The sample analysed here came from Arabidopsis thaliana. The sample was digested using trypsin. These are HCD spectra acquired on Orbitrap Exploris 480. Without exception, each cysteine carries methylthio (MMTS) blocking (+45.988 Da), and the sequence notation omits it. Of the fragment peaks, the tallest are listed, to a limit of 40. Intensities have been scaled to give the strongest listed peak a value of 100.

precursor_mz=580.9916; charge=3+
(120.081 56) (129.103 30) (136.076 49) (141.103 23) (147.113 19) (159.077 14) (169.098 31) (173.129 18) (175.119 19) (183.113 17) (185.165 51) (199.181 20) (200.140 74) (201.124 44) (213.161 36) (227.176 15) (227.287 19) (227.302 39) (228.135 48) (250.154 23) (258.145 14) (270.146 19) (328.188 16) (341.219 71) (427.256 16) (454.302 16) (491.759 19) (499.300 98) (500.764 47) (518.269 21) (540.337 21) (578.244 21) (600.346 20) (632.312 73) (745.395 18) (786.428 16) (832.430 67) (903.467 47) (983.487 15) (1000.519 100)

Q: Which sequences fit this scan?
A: NLLLSSIPASINQQSR (almost certain)

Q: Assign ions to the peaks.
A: y1 175.119, y4 518.269, y5 632.312, y6 745.395, y7 832.430, y8 903.467, y9 1000.519, y9^2 500.764, b2 228.135, b3 341.219, b4 454.302, y9-NH3 983.487, y9-H2O^2 491.759, a2 200.140, internal PA-CO 141.103, internal AS 159.077, internal PA 169.098, internal LS-CO 173.129, internal LS-H2O 183.113, internal LL-CO 199.181, internal LS 201.124, internal LL 227.176

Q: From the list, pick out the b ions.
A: b2, b3 and b4.

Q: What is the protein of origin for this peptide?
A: Nuclear pore complex protein NUP214 (NUP214, F4I1T7), residues 965 to 980 (shared; other genes: 4).

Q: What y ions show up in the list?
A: y1, y4, y5, y6, y7, y8 and y9.